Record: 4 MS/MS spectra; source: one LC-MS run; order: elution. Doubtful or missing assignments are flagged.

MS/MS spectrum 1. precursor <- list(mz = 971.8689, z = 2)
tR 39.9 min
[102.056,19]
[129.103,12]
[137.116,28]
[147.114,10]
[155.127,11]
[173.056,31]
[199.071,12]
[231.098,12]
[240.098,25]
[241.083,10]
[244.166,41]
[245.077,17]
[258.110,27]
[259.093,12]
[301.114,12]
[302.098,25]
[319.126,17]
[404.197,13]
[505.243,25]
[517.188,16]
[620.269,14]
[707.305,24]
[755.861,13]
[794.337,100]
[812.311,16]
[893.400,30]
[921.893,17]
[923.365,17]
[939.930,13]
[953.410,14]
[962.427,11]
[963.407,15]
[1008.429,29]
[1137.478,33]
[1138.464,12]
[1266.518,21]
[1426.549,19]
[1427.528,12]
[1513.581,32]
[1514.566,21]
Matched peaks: 147.11 -> y1, 244.17 -> y2, 404.20 -> y3, 505.24 -> y4, 620.27 -> y5, 707.31 -> y6, 794.34 -> y7, 893.40 -> y8, 1008.43 -> y9, 1137.48 -> y10, 1266.52 -> y11, 1426.55 -> y12, 1513.58 -> y13, 173.06 -> b2, 302.10 -> b3, 517.19 -> b5, 129.10 -> y1-H2O, 812.31 -> y14-H2O++, 231.10 -> internal EE-CO, 240.10 -> internal EQ-H2O, 241.08 -> internal EE-H2O, 245.08 -> internal DE, 258.11 -> internal EQ, 259.09 -> internal EE, 102.06 -> imm. E
Possible sequences:
* GDEQSC[Carbamidomethyl]EEDVSSDTC[Carbamidomethyl]PK [99%]

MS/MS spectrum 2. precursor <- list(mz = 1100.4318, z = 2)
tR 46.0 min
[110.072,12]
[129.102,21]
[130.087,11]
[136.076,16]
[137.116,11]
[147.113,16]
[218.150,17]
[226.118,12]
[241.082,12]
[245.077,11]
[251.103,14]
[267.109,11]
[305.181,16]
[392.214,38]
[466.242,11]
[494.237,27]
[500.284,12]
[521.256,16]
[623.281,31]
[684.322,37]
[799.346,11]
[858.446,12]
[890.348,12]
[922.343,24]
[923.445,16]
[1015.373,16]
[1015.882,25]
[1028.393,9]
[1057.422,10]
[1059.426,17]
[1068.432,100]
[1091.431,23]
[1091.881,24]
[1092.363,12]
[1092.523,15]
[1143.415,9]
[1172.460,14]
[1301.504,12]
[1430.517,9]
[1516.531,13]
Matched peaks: 147.11 -> y1, 218.15 -> y2, 305.18 -> y3, 392.21 -> y4, 521.26 -> y5, 684.32 -> y6, 799.35 -> y7, 1057.42 -> y9, 1172.46 -> y10, 1301.50 -> y11, 922.34 -> y15++, 1015.37 -> y17++, 494.24 -> b5, 623.28 -> b6, 1028.39 -> b9, 1143.42 -> b10, 1516.53 -> b13, 129.10 -> y1-H2O, 130.09 -> y1-NH3, 890.35 -> y15-CH4SO++, 466.24 -> a5, 1068.43 -> precursor-CH4SO++, 1091.43 -> precursor-H2O++, 245.08 -> internal ED, 267.11 -> internal EH, 110.07 -> imm. H, 136.08 -> imm. Y, 1015.88 -> y17++ M+1
Possible sequences:
* GLGEHEM[Oxidation]EEDEEDYESSAK [99%]

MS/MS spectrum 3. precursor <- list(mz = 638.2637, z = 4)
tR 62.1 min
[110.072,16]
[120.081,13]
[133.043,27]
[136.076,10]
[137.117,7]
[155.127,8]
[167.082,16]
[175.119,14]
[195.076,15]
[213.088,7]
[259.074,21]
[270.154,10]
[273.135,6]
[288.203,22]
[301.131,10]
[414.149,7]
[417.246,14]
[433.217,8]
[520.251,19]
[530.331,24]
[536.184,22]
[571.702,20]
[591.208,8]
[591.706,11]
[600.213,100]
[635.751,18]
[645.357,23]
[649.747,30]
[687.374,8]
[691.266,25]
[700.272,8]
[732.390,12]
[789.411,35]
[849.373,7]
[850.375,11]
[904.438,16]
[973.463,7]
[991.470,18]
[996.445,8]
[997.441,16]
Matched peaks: 175.12 -> y1, 288.20 -> y2, 417.25 -> y3, 530.33 -> y4, 645.36 -> y5, 732.39 -> y6, 789.41 -> y7, 904.44 -> y8, 991.47 -> y9, 301.13 -> b2, 414.15 -> b6++, 536.18 -> b8++, 571.70 -> b9++, 600.21 -> b10++, 649.75 -> b11++, 700.27 -> b12++, 973.46 -> y9-H2O, 591.21 -> b10-H2O++, 691.27 -> b12-H2O++, 273.14 -> a2, 110.07 -> imm. H, 133.04 -> imm. C(cam), 136.08 -> imm. Y, 591.71 -> b10-H2O++ M+1
Possible sequences:
* HYC[Carbamidomethyl]NHN[Deamidated]EDAGVTC[Carbamidomethyl]SDGSDLELR [50%]
* HYC[Carbamidomethyl]N[Deamidated]HNEDAGVTC[Carbamidomethyl]SDGSDLELR [45%]

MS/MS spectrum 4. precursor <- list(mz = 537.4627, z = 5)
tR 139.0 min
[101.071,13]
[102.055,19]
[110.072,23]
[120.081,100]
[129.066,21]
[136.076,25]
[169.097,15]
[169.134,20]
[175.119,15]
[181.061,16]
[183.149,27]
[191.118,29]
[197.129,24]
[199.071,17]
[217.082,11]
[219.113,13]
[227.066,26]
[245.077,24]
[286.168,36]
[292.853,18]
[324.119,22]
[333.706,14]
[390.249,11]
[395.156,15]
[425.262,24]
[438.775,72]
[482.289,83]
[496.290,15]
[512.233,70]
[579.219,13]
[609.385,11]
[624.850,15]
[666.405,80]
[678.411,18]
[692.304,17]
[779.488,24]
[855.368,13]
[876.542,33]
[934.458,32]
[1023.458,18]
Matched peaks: 175.12 -> y1, 425.26 -> y3, 609.39 -> y5, 666.41 -> y6, 333.71 -> y6++, 779.49 -> y7, 390.25 -> y7++, 876.54 -> y8, 438.78 -> y8++, 292.85 -> y8+++, 496.29 -> y9++, 245.08 -> b2, 227.07 -> b2-H2O, 324.12 -> b3-H2O, 395.16 -> b4-H2O, 102.06 -> a1, 217.08 -> a2, 101.07 -> internal AG-CO, 129.07 -> internal AG, 169.10 -> internal PA, 579.22 -> internal HYYD, 110.07 -> imm. H, 136.08 -> imm. Y
Possible sequences:
* EDPAYLHYYDPAGAEDPLGAIHLR [90%]

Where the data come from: The biological material was derived from Homo sapiens. Sample details: material: formalin-fixed paraffin-embedded tumor tissue; clinical group: diffuse large B-cell lymphoma; mixed: patient tumor and super-SILAC cell line standard; extract: tryptic peptides, strong anion exchange fractionation. enzyme=trypsin. Precursor fragmentation: HCD.